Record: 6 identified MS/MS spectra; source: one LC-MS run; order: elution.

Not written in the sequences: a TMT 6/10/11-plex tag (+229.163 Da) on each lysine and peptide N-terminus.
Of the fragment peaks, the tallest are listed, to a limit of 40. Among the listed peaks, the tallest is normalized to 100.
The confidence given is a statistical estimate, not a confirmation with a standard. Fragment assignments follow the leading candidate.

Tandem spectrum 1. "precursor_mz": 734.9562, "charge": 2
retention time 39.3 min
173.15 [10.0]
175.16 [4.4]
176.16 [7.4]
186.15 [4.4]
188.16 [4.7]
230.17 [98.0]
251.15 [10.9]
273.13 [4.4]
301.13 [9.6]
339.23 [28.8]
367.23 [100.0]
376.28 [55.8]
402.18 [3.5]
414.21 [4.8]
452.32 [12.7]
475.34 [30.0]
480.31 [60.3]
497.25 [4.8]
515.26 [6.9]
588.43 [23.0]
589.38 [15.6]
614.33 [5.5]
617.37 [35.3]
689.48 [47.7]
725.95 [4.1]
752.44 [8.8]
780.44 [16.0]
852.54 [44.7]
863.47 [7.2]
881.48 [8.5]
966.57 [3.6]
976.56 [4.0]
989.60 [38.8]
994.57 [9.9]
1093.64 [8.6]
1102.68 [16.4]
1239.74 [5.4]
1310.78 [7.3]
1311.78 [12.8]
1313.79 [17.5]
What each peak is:
b1 367.23
intact tag 230.17
b2 480.31
y1 376.28
y4 689.48
y5 852.54
y6 989.60
b3 617.37
y2 475.34
a1 339.23
y3 588.43
y7 1102.68
b4 780.44
a3 589.38
a2 452.32
internal LH 251.15
b6 994.57
internal HY 301.13
a4 752.44
b7 1093.64
b5 881.48
b5-18 863.47
internal LHYT 515.26
internal LHY 414.21
internal HY-28 273.13
prec-18(2+) 725.95
b6-18 976.56
a6 966.57
internal HYT 402.18
Ranking:
#1 HLHYTLVK [firm]
PTMs: only the fixed ones
Theoretical neutral mass: 1467.8968 Da
Bond coverage: 7 of 7
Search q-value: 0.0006

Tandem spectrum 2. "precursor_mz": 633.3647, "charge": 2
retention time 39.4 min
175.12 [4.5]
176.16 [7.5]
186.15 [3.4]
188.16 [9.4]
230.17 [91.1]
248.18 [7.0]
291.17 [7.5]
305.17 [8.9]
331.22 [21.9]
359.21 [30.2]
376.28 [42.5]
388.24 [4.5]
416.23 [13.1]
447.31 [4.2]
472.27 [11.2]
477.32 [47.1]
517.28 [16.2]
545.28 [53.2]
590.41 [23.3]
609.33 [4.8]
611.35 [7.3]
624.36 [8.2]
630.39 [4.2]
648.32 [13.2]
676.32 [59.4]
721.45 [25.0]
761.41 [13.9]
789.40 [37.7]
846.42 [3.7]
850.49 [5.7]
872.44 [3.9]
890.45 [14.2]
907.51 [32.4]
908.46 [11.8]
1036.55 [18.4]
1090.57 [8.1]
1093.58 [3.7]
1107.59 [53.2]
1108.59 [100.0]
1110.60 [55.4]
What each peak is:
intact tag 230.17
b4 676.32
b3 545.28
y2 477.32
y1 376.28
b5 789.40
y6 907.51
b1 359.21
y4 721.45
y3 590.41
a1 331.22
a3 517.28
b6 890.45
a5 761.41
a4 648.32
b2 416.23
prec-18(2+) 624.36
y5 850.49
a2 388.24
b6-18 872.44
Ranking:
#1 EGEMITK [firm]
PTMs: only the fixed ones
Theoretical neutral mass: 1264.7103 Da
Bond coverage: 6 of 6
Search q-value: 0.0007

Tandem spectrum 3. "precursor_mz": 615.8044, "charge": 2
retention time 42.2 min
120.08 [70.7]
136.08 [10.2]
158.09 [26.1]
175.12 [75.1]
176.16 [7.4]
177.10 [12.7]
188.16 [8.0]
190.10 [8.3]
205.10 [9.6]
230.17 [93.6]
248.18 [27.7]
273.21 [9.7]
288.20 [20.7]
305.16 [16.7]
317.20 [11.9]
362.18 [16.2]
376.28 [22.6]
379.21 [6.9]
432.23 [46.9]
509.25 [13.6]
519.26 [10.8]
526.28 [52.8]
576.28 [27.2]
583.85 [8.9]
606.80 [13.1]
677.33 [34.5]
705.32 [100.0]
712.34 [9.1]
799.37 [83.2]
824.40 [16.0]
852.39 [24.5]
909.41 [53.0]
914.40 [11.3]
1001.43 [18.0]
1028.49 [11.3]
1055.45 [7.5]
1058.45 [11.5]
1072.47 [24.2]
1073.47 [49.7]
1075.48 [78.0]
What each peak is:
b5 705.32
intact tag 230.17
y7 799.37
y1 175.12
Imm-F 120.08
b7 909.41
y4 526.28
b2 432.23
a5 677.33
b4 576.28
y1-17 158.09
b6 852.39
y2-17 305.16
y3-17 362.18
a6 824.40
y4-17 509.25
prec-18(2+) 606.80
internal FG-28 177.10
b1 317.20
y8 914.40
b3 519.26
internal FG 205.10
y6 712.34
y3 379.21
Ranking:
#1 SDSGEFGFR [good]
PTMs: only the fixed ones
Theoretical neutral mass: 1229.5880 Da
Bond coverage: 8 of 8
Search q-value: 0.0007

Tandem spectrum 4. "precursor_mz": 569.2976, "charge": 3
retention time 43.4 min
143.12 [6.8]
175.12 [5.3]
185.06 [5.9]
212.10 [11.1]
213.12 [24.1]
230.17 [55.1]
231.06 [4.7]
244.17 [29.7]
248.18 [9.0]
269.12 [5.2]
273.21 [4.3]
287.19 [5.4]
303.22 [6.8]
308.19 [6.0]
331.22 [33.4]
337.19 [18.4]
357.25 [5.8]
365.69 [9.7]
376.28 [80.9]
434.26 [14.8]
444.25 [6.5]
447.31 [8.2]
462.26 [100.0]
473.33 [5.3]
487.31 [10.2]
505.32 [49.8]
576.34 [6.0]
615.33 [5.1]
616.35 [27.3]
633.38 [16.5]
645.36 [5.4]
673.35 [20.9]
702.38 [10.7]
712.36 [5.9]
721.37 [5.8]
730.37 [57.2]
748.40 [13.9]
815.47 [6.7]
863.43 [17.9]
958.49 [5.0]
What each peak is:
b2 462.26
y1 376.28
b5 730.37
intact tag 230.17
y2 505.32
b1 331.22
y3-17 616.35
b4 673.35
y5 863.43
y3 633.38
a2 434.26
y4 748.40
internal PN 212.10
a5 702.38
y2-18 487.31
a1 303.22
b2-18 444.25
y3-18(2+) 308.19
b5-18 712.36
a4 645.36
internal PNG 269.12
b7 958.49
internal DD 231.06
Ranking:
#1 TMPNGLDDQEK [firm]
PTMs: only the fixed ones
Theoretical neutral mass: 1704.8758 Da
Bond coverage: 9 of 10
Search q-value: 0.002

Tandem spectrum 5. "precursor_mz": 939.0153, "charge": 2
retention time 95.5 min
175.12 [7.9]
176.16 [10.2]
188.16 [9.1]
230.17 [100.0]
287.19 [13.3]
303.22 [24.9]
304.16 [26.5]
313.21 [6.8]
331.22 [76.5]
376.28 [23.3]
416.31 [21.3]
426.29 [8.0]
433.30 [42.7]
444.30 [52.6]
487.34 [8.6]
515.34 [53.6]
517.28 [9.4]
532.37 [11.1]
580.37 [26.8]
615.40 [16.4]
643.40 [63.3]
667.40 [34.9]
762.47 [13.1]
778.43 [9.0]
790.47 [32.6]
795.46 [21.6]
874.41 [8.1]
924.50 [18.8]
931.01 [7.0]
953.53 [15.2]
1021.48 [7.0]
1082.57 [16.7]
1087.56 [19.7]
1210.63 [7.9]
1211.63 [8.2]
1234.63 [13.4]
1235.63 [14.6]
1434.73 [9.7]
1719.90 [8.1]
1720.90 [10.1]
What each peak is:
intact tag 230.17
b1 331.22
b4 643.40
b3 515.34
b2 444.30
y2 433.30
y4 667.40
b5 790.47
y3 580.37
a1 303.22
y1 376.28
y5 795.46
a2 416.31
y7 1087.56
y6 924.50
b7 1082.57
a4 615.40
b6 953.53
y8 iso1 1235.63
y8 1234.63
a5 762.47
y5-17 778.43
a3 487.34
b8 iso1 1211.63
b2-18 426.29
b8 1210.63
Ranking:
#1 TIAQFYEQSFGK [firm]
PTMs: only the fixed ones
Theoretical neutral mass: 1876.0136 Da
Bond coverage: 11 of 11
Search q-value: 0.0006

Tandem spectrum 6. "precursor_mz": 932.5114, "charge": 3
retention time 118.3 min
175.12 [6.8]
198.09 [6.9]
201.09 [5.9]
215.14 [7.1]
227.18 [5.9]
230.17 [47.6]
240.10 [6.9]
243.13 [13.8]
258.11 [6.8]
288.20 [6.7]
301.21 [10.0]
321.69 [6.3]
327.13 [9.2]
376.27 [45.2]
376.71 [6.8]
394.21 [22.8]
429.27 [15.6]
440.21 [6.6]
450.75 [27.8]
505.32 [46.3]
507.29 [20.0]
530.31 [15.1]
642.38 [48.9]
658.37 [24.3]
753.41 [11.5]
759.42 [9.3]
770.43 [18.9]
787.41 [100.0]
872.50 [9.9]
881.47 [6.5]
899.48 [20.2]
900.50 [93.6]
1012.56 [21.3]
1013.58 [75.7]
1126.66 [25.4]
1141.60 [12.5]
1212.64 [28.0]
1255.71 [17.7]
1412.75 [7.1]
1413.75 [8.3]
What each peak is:
b5 787.41
b6 900.50
b7 1013.58
y3 642.38
intact tag 230.17
y2 505.32
y1 376.27
y8 1212.64
b8 1126.66
b4 658.37
y6 1012.56
y5 899.48
y4 770.43
b9 1255.71
b2 429.27
b3 530.31
internal EL 243.13
y7 1141.60
y4-17 753.41
b1 301.21
a6 872.50
a5 759.42
y10 iso1 1413.75
internal EL-28 215.14
y10 1412.75
internal QE-18 240.10
y4-18(2+) 376.71
internal QE 258.11
y5-18 881.47
y3(2+) 321.69
internal AE 201.09
internal LL 227.18
Ranking:
#1 AQTQELLLEQSIAELEQHEK [firm]
PTMs: only the fixed ones
Theoretical neutral mass: 2794.5118 Da
Bond coverage: 18 of 19
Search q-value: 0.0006

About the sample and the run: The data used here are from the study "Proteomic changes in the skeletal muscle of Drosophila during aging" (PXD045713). The analysed material came from Drosophila melanogaster. Sample details: run type: fraction series; strain: w1118; material: thorax (skeletal muscle), male; mixed conditions: age 1 week and 8 weeks; fraction: 7. Protein cleavage by trypsin. Mass spectrometer Orbitrap Fusion, fragmentation HCD.